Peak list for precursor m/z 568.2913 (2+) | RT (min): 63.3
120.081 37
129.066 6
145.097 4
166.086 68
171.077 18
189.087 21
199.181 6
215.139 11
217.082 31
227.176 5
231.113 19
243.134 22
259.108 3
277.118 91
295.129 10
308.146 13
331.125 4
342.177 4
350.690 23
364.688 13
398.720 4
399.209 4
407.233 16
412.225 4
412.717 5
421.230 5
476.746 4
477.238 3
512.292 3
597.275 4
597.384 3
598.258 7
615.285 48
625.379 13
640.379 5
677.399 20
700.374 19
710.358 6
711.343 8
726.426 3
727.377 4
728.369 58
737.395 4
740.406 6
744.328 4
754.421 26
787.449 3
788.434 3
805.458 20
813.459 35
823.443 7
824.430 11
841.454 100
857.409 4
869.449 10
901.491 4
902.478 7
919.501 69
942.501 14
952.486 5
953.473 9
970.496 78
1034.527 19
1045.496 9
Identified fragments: y1 +F (166.086), y2 +E (295.129), y5 +RIL (677.399), y6 +Q (805.458), y7 +N (919.501), y8 +D (1034.527), b2 +TD (217.082), b3 +N (331.125), b5 +QR (615.285), b5^2 (308.146), b6 +I (728.369), b6^2 (364.688), b7 +L (841.454), b7^2 (421.230), b8 +E (970.496), y2-H2O (277.118), y6-H2O (787.449), y6-NH3 (788.434), y7-H2O (901.491), y7-NH3 (902.478), b5-H2O (597.275), b5-NH3 (598.258), b6-H2O (710.358), b6-NH3 (711.343), b7-H2O (823.443), b7-NH3 (824.430), b7-H2O^2 (412.225), b7-NH3^2 (412.717), b8-H2O (952.486), b8-NH3 (953.473), b8-H2O^2 (476.746), b8-NH3^2 (477.238), a2 (189.087), a6 (700.374), a7 (813.459), a8 (942.501), internal-IL-CO (199.181), internal-LE-CO (215.139), internal-IL (227.176), internal-LE (243.134), internal-NQR (399.209), internal-NQRI (512.292), immonium F (120.081)
Call: TDNQRILEF
Reliability: confident
Matched intensity: 83%
Backbone bonds with an ion: 8 of 8
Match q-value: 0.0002
From protein: Protein disulfide-isomerase (P4HB, P07237)
Residues: 296-304
Protein's organism: Homo sapiens
Order not fixed by the main ion series: none

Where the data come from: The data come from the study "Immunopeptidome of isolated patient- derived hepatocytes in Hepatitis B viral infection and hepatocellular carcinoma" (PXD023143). The sample was taken from Homo sapiens. Sample conditions: extract: HLA-I bound peptides (immunoprecipitation). No enzymatic digestion preceded the measurement of these peptides. Instrument: Orbitrap Fusion Lumos; fragmentation: HCD.